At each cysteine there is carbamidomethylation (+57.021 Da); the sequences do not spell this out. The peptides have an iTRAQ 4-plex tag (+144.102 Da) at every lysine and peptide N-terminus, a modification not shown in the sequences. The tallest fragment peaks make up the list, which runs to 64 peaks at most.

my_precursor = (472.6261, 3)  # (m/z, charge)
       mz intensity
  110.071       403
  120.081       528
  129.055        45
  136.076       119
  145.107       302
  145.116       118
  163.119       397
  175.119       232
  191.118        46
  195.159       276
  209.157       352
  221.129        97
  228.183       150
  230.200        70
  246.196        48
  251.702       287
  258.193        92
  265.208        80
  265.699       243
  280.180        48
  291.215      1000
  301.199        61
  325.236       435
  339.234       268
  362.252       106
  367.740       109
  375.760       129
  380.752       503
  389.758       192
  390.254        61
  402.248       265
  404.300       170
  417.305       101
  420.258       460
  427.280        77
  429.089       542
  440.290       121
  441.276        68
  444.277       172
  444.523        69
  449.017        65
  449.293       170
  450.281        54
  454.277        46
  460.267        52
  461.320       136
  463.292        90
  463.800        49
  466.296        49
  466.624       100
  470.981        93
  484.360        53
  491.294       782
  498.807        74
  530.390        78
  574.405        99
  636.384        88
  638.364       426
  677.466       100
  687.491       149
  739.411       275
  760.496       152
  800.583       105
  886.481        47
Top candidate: KIFTFAEK (99%)
Monoisotopic mass: 1414.8550 Da
Precursor mass error: +1.1 ppm
Intensity explained: 53%
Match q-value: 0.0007
Protein match: Tyrosine--tRNA ligase, cytoplasmic (YARS1, P54577)
Protein's organism: Homo sapiens
Neutral mass: 1414.856 Da
Interpreted peaks:
| m/z | ion |
|---|---|
| 291.215 | y1 |
| 491.294 | y3 |
| 120.081 | imm. F |
| 380.752 | b4-H2O^2+ |
| 420.258 | y2 |
| 638.364 | y4 |
| 209.157 | b1^2+ |
| 145.107 | tag ion |
| 739.411 | y5 |
| 339.234 | b3^2+ |
| 402.248 | y2-H2O |
| 265.699 | b2^2+ |
| 389.758 | b4^2+ |
| 760.496 | b4-H2O |
| 417.305 | b1 |
| 466.624 | precursor-H2O^3+ |
| 677.466 | b3 |
| 463.292 | b5^2+ |
| 530.390 | b2 |
| 498.807 | b6^2+ |
| 390.254 | b4^2+ M+1 |
| 463.800 | b5^2+ M+1 |
| 886.481 | y6 |

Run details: Taxonomy: Homo sapiens. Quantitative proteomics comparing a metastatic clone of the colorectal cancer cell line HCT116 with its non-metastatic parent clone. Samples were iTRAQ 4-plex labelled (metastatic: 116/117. Recorded for this sample: strain: HCT116; material: cells; health: colorectal cancer; itraq mix: metastatic clone (116, 117) vs non-metastatic parent clone (114, 115). The proteins underwent trypsin digestion. Acquisition was done on LTQ Orbitrap Velos.